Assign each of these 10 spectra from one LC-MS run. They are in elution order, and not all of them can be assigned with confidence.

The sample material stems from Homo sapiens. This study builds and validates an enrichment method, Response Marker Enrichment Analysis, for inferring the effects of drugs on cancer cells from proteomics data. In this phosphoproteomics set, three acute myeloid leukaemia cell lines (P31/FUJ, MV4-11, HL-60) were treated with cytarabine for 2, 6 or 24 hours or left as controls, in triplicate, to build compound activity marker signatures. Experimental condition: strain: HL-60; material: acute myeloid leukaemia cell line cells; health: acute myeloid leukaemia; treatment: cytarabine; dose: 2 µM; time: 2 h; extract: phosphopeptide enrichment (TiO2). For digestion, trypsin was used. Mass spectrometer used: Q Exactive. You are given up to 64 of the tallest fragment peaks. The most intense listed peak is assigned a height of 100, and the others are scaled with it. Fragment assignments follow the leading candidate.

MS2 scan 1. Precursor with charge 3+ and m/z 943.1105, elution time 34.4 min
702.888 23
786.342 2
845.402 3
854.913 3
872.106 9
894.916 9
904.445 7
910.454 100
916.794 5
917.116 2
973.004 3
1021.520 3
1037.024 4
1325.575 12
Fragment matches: 910.45 p-98^3, 702.89 y14-98^2, 1325.58 b15, 894.92 b20-17^2, 1037.02 b23^2, 854.91 b19^2, 786.34 b8
Rank 1: DGGGVRDEGPAAAGDGLGRPLGPT[Phospho]PSQSR (confidence 30%) or DGGGVRDEGPAAAGDGLGRPLGPTPSQS[Phospho]R (confidence 15%) or DGGGVRDEGPAAAGDGLGRPLGPTPS[Phospho]QSR (confidence 15%) or another sequence or form (confidence 40%)

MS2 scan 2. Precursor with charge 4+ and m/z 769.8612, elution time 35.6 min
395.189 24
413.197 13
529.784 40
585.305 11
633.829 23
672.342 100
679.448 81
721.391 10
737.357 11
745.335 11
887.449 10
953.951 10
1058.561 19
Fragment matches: 679.45 y6, 529.78 y9^2, 1058.56 y9, 413.20 b4-18, 737.36 y13^2, 585.31 y10-17^2
Rank 1: ESLTEAEVATEKEGEDGDQPTT[Phospho]PPKPLK (confidence 50%) or ESLTEAEVATEKEGEDGDQPT[Phospho]TPPKPLK (confidence 10%) or another sequence or form (confidence 40%)

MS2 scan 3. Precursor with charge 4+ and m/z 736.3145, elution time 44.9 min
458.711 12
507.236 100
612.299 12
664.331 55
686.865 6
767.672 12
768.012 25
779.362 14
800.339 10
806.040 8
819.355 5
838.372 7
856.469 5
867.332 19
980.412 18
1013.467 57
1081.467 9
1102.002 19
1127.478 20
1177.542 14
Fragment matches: 507.24 y9^2, 1013.47 y9, 664.33 y6, 779.36 y7, 458.71 y8^2, 612.30 y11^2
Rank 1: SGGLQT[Phospho]PEC[Carbamidomethyl]LSREGS[Phospho]PIPHDPEFGSK (confidence 30%) or S[Phospho]GGLQTPEC[Carbamidomethyl]LSREGS[Phospho]PIPHDPEFGSK (confidence 10%) or SGGLQT[Phospho]PEC[Carbamidomethyl]LS[Phospho]REGSPIPHDPEFGSK (confidence 5%) or SGGLQTPEC[Carbamidomethyl]LS[Phospho]REGS[Phospho]PIPHDPEFGSK (confidence 5%) or another sequence or form (confidence 50%)

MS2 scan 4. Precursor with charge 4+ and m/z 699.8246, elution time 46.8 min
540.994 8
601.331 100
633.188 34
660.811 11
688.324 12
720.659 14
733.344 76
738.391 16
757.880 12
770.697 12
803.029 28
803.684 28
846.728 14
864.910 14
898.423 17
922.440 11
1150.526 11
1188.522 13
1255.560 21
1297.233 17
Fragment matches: 601.33 y5, 733.34 y12^2, 1255.56 y10, 898.42 y7, 738.39 y6
Rank 1: TGTLQDLIQHGS[Phospho]PINNEC[Carbamidomethyl]HPSLER (confidence 65%) or TGT[Phospho]LQDLIQHGSPINNEC[Carbamidomethyl]HPSLER (confidence 10%) or T[Phospho]GTLQDLIQHGSPINNEC[Carbamidomethyl]HPSLER (confidence 10%)
From protein: Protein TASOR 2 (TASOR2, Q5VWN6)

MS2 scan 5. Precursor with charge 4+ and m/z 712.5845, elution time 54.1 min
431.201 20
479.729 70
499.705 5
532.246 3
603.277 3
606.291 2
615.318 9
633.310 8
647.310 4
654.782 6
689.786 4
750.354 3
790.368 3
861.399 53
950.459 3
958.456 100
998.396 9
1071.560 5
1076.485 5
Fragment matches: 958.46 y8, 479.73 y8^2, 861.40 y7, 431.20 y7^2, 633.31 y5, 950.46 b9-98
Rank 1: LSYPPHSVS[Phospho]PTDINTSLPPMSSFHR (confidence 30%) or LS[Phospho]YPPHSVSPTDINTSLPPMSSFHR (confidence 10%) or LSYPPHS[Phospho]VSPTDINTSLPPMSSFHR (confidence 10%) or another sequence or form (confidence 50%)

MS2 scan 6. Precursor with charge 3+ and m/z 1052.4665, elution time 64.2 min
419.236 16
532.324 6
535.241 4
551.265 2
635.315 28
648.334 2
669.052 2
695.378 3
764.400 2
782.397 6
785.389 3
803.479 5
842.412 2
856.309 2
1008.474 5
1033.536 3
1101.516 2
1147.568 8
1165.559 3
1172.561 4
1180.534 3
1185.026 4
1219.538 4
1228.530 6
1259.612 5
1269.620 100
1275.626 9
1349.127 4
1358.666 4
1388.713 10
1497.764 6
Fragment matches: 1269.62 y12, 635.32 y12^2, 1172.56 y11, 535.24 y5, 1185.03 y21-17^2, 785.39 y7, 1101.52 y10, 551.27 y10^2, 648.33 y6
Rank 1: ASALLFS[Phospho]SDEEDQWNIPASQTHLASDSR (confidence 25%) or ASALLFSS[Phospho]DEEDQWNIPASQTHLASDSR (confidence 20%) or AS[Phospho]ALLFSSDEEDQWNIPASQTHLASDSR (confidence 15%) or another sequence or form (confidence 40%)

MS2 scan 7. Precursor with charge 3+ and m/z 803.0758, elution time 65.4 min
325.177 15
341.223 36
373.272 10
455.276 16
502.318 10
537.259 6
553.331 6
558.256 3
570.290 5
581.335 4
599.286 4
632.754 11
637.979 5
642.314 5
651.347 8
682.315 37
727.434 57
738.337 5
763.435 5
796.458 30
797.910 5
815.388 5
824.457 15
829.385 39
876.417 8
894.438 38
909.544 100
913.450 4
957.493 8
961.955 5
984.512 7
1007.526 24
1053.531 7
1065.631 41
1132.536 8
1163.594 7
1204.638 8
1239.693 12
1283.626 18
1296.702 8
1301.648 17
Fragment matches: 909.54 y8-98, 727.43 y6, 1065.63 y10-98, 894.44 y7, 796.46 y7-98, 1007.53 y8, 1283.63 b14-18, 1301.65 b14, 455.28 y8-98^2, 1239.69 y12-98, 502.32 y4, 1296.70 y13-98, 876.42 y7-18, 1053.53 b11-17, 1163.59 y10, 553.33 b5, 570.29 int. PISGSQ
Rank 1: QTLPISGSQTGSSGVIS[Phospho]PQELLK (confidence 90%)
Calculated monoisotopic mass: 2406.2043 Da | Explained intensity: 61% | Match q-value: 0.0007 | From protein: mRNA-decapping enzyme 1B (DCP1B, Q8IZD4)

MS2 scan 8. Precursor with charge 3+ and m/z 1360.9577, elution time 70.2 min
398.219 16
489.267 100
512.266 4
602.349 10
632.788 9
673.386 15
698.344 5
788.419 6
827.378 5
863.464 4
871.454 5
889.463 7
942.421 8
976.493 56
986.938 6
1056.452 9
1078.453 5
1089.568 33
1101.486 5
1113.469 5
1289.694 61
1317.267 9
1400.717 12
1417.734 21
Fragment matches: 489.27 y5, 1289.69 y13, 976.49 y10, 1089.57 y11, 1417.73 y14, 398.22 b3, 673.39 y7, 1400.72 y14-17, 602.35 y6, 1056.45 b8, 942.42 b7, 889.46 y9, 788.42 y8, 1113.47 b18^2, 871.45 y17^2, 698.34 b5, 827.38 b6, 512.27 b4
Rank 1: FHINWEDNTEKLEDAESS[Phospho]NPNLQSLLSTDALPSASK (confidence 35%) or FHINWEDNTEKLEDAES[Phospho]SNPNLQSLLSTDALPSASK (confidence 30%) or FHINWEDNT[Phospho]EKLEDAESSNPNLQSLLSTDALPSASK (confidence 20%)
From protein: Histone chaperone ASF1A (ASF1A, Q9Y294)

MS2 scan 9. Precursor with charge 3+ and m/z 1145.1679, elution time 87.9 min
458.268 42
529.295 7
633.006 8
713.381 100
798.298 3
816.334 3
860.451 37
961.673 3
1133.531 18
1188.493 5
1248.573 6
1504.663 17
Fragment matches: 713.38 y7, 860.45 y8, 1504.66 b13, 529.30 y5, 1248.57 y11
Rank 1: IGFPETTEEELEEIAS[Phospho]ENSDC[Carbamidomethyl]IFPSAPDVK (confidence 30%) or IGFPETTEEELEEIASENS[Phospho]DC[Carbamidomethyl]IFPSAPDVK (confidence 30%) or another sequence or form (confidence 40%)

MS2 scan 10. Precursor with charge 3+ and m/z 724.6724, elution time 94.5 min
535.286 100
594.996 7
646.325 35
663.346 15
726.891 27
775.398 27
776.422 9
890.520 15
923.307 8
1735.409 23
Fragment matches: 535.29 y5, 646.33 y6-17, 775.40 y14^2, 663.35 y6, 776.42 y7
Rank 1: [Acetyl]-AAASVT[Phospho]PPGS[Phospho]LELLQPGFSK (confidence 35%) or [Acetyl]-AAAS[Phospho]VT[Phospho]PPGSLELLQPGFSK (confidence 10%) or [Acetyl]-AAAS[Phospho]VTPPGS[Phospho]LELLQPGFSK (confidence 10%) or another sequence or form (confidence 45%)